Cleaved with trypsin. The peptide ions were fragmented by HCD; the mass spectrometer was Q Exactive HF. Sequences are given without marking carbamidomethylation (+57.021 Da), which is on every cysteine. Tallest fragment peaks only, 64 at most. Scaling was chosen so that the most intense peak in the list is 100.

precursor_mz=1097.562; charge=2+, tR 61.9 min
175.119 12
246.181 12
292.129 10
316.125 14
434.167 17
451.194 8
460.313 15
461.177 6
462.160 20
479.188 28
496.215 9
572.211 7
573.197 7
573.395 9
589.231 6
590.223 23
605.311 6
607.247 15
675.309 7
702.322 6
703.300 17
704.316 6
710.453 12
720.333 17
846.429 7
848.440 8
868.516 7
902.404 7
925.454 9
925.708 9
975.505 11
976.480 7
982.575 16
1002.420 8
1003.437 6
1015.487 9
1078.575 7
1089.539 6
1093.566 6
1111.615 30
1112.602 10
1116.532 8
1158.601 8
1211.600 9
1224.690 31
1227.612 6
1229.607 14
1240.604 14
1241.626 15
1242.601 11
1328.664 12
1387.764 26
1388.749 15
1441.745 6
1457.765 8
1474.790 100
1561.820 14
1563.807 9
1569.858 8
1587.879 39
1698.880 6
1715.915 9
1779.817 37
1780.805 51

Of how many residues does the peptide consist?
Number of residues: 20.

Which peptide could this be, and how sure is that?
#1 SGGNYQISYLENSAHLTIVK (firm, 99%)

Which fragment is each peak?
m/z 246.181: y2
m/z 460.313: y4
m/z 573.395: y5
m/z 710.453: y6
m/z 868.516: y8
m/z 982.575: y9
m/z 1111.615: y10
m/z 1224.690: y11
m/z 1387.764: y12
m/z 1474.790: y13
m/z 1587.879: y14
m/z 1715.915: y15
m/z 316.125: b4
m/z 479.188: b5
m/z 607.247: b6
m/z 720.333: b7
m/z 1457.765: y13-NH3
m/z 1569.858: y14-H2O
m/z 1698.880: y15-NH3
m/z 461.177: b5-H2O
m/z 462.160: b5-NH3
m/z 589.231: b6-H2O
m/z 590.223: b6-NH3
m/z 702.322: b7-H2O
m/z 703.300: b7-NH3
m/z 1015.487: b19-H2O(2+)
m/z 451.194: a5
m/z 292.129: internal YQ